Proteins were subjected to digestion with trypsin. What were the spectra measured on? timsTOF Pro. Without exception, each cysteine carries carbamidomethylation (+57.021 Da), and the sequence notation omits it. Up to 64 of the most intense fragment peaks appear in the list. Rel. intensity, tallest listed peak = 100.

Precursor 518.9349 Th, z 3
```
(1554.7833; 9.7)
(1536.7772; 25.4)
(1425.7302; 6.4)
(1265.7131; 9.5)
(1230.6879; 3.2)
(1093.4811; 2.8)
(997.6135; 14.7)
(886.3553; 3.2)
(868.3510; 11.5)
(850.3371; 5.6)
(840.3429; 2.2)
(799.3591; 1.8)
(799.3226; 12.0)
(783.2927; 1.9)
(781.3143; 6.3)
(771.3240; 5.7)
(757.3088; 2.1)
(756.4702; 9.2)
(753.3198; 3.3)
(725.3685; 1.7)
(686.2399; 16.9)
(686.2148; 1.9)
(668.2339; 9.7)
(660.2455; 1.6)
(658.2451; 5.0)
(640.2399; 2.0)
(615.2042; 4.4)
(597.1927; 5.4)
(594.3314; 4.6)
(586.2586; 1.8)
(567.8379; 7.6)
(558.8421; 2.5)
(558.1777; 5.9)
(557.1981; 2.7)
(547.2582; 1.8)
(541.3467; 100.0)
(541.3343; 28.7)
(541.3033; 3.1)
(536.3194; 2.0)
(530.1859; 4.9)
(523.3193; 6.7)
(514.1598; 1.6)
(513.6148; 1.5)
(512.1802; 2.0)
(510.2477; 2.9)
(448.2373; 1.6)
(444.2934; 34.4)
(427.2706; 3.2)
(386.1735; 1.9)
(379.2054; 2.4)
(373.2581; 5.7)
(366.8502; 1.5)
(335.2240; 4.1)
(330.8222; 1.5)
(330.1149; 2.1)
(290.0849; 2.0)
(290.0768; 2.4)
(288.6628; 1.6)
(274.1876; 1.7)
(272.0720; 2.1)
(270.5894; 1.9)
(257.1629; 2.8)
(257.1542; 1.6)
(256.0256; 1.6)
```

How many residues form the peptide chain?
Number of residues: 14.

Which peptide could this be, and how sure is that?
ECMHGALSKPAVVR (confidence 99%)

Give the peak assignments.
m/z 541.3467: y5
m/z 444.2934: y4
m/z 686.2399: b6
m/z 997.6135: y10
m/z 799.3226: b7
m/z 868.3510: b8-H2O
m/z 668.2339: b6-H2O
m/z 1554.7833: prec
m/z 1265.7131: y12
m/z 756.4702: y7
m/z 567.8379: y11++
m/z 1425.7302: y13
m/z 781.3143: b7-H2O
m/z 558.1777: b4
m/z 373.2581: y3
m/z 771.3240: a7
m/z 597.1927: b5-H2O
m/z 658.2451: a6
m/z 530.1859: a4
m/z 615.2042: b5
m/z 335.2240: y6++
m/z 427.2706: y4-NH3
m/z 886.3553: b8
m/z 257.1629: y2-NH3
m/z 1093.4811: b10-H2O
m/z 558.8421: y11-H2O++
m/z 290.0768: b2
m/z 272.0720: b2-H2O
m/z 270.5894: b4-H2O++
m/z 274.1876: y2

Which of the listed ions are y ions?
y2, y3, y4, y5, y6, y7, y10, y11, y12 and y13.

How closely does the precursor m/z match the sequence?
The m/z should be 518.9342 in theory, so the error is +1.4 ppm.

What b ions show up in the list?
b2, b4, b5, b6, b7 and b8.